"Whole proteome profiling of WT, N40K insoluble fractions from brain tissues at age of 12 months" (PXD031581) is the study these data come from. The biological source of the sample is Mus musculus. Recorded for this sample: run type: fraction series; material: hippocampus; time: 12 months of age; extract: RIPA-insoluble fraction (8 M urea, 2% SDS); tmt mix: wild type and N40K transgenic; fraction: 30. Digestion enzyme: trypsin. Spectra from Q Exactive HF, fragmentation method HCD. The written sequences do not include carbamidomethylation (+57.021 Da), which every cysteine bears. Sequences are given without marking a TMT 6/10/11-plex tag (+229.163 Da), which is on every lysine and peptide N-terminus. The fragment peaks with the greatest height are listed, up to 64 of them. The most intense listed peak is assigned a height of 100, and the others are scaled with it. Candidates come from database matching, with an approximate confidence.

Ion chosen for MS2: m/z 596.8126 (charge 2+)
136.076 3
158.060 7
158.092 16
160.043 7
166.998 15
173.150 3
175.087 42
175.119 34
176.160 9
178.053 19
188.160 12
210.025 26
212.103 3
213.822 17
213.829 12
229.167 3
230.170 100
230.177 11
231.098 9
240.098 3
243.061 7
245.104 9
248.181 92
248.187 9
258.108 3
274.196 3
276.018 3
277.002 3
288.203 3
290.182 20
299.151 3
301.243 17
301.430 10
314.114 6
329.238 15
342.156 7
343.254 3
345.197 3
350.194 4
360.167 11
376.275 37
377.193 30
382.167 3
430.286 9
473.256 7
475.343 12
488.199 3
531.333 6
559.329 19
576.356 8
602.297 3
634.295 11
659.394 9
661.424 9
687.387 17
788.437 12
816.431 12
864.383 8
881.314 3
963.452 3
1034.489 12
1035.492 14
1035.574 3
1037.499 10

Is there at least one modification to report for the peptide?
Yes, the following: oxidation on W6.

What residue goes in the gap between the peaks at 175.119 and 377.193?
A residue mass of 202.074, that of tryptophan (W) with oxidation, matches the observed gap of 202.074.

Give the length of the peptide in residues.
Number of residues: 7.

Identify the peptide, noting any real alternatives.
  VTEQEW[+15.9949]R (good)

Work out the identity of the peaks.
ion	m/z
y(1)	175.119
y(2)	377.193
y(4)	634.295
y(6)	864.383
b(1)	329.238
b(2)	430.286
b(3)	559.329
b(4)	687.387
b(5)	816.431
y(1)-NH3	158.092
y(2)-NH3	360.167
a(1)	301.243
a(3)	531.333
a(4)	659.394
a(5)	788.437
internal TEQE	488.199
intact tag	230.170